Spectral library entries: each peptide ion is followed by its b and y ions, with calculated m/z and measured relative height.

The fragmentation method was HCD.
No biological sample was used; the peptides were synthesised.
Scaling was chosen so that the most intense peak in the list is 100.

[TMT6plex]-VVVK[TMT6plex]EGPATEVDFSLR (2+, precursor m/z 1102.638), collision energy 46
175.1190 47 y1
288.2030 8 y2
329.2386 100 b1
375.2350 9 y3
428.3070 67 b2
522.3035 80 y4
527.3754 25 b3
619.8973 6 b8 2+
637.3304 4 y5
670.4211 3 b9 2+
734.9424 3 b10 2+
736.3988 7 y6
841.9901 4 b12 2+
884.6334 6 b4
1013.6760 4 b5
1070.6974 2 b6
1134.5790 3 y10
1191.6005 7 y11

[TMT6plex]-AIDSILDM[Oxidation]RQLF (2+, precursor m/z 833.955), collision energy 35
166.0863 9 y1
279.1703 4 y2
301.2073 45 b1
414.2914 23 b2
529.3184 74 b3
563.3300 11 y4
616.3503 30 b4
630.8446 4 b9 2+
694.8739 2 b10 2+
710.3654 28 y5
729.4344 36 b5
751.4160 15 b11 2+
842.5185 28 b6
957.5454 100 b7
1138.5925 6 y9
1253.6195 2 y10

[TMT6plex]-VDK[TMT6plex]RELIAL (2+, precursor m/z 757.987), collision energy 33
203.1390 1 y2
329.2386 5 b1
444.2656 32 b2
479.3159 5 b4 2+
536.3580 100 y7 2+
543.8372 12 b5 2+
593.8715 3 y8 2+
600.3793 15 b6 2+
656.9213 28 b7 2+
692.4398 31 b8 2+
714.4509 3 y6
1071.7087 13 y7
1186.7357 3 y8

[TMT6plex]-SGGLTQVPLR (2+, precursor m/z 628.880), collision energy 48
175.1190 100 y1
288.2030 6 y2
317.2022 19 b1
374.2237 11 b2
385.2558 46 y3
431.2452 57 b3
484.3242 10 y4
544.3292 58 b4
612.3828 4 y5
645.3769 39 b5
713.4304 5 y6
773.4355 39 b6
826.5145 1 y7
872.5039 5 b7
883.5359 2 y8
940.5574 5 y9

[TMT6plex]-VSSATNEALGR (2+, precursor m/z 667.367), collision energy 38
175.1190 79 y1
232.1404 21 y2
329.2386 90 b1
345.2245 12 y3
416.2616 100 y4
503.3027 22 b3
545.3042 8 y5
574.3398 38 b4
659.3471 18 y6
675.3875 34 b5
760.3948 13 y7
789.4304 35 b6
831.4319 14 y8
918.4730 57 b7
989.5101 36 b8
1005.4960 79 y10
1102.5941 7 b9
1159.6156 12 b10

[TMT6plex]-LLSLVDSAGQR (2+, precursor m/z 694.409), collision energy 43
175.1190 44 y1
303.1775 4 y2
343.2543 62 b1
360.1990 7 y3
431.2361 7 y4
456.3383 27 b2
518.2681 100 y5
543.3704 37 b3
633.2951 7 y6
656.4544 29 b4
732.3635 5 y7
755.5228 9 b5
845.4476 5 y8
870.5498 19 b6
932.4796 12 y9
957.5818 5 b7
1028.6189 2 b8
1045.5636 13 y10
1085.6404 2 b9

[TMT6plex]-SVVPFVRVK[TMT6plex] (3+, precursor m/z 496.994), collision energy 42
316.2263 2 y3 2+
317.2022 29 b1
365.7605 4 y4 2+
376.2757 42 y1
416.2707 63 b2
475.3441 32 y2
487.8211 13 y6 2+
507.8185 7 b7 2+
515.3391 100 b3
537.3553 4 y7 2+
557.3527 2 b8 2+
586.8895 2 y8 2+
612.3918 2 b4
759.4603 13 b5
858.5287 2 b6
974.6348 16 y6
1073.7032 2 y7

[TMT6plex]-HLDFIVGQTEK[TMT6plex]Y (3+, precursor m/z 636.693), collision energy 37
182.0812 3 y1
298.1737 32 b3 2+
367.2291 15 b1
371.7079 25 b4 2+
428.2499 5 b5 2+
480.3132 8 b2
539.3391 32 y2
595.3401 88 b3
668.3817 27 y3
742.4086 100 b4
769.4293 39 y4
855.4926 49 b5
897.4879 8 y5
954.5094 43 y6
1011.5825 6 b7
1053.5778 13 y7

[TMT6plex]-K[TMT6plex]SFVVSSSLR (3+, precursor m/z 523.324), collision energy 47
175.1190 100 y1
288.2030 11 y2
294.2177 15 b1 2+
337.7337 34 b2 2+
375.2350 8 y3
411.2679 79 b3 2+
460.8021 61 b4 2+
462.2671 8 y4
510.3363 28 b5 2+
549.2991 16 y5
553.8524 14 b6 2+
587.4281 7 b1
597.3683 2 b7 2+
648.3675 15 y6
674.4601 3 b2
697.4264 1 b9 2+
747.4359 6 y7
821.5286 5 b3
894.5043 4 y8
920.5970 3 b4
981.5364 7 y9
1019.6653 2 b5

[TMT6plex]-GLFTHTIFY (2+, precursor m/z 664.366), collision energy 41
182.0812 3 y1
287.1917 5 b1
329.1496 5 y2
393.2290 31 b5 2+
400.2757 22 b2
443.7528 25 b6 2+
500.2949 1 b7 2+
547.3442 50 b3
648.3918 100 b4
785.4507 5 b5

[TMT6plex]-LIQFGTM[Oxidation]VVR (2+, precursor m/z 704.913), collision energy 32
175.1190 64 y1
274.1874 7 y2
343.2543 100 b1
373.2558 8 y3
456.3383 57 b2
584.3969 51 b3
621.3389 2 y5
678.3604 12 y6
731.4653 24 b4
788.4868 15 b5
825.4287 11 y7
953.4873 21 y8
1036.5698 13 b7
1066.5714 28 y9
1135.6383 11 b8
1234.7067 10 b9

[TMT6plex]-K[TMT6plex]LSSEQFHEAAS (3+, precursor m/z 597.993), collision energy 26
177.0870 8 y2
350.7597 4 b2 2+
377.1667 8 y4
394.2757 4 b3 2+
502.3130 12 b5 2+
514.2256 8 y5
566.3423 50 b6 2+
639.8765 100 b7 2+
708.4060 31 b8 2+
772.9273 8 b9 2+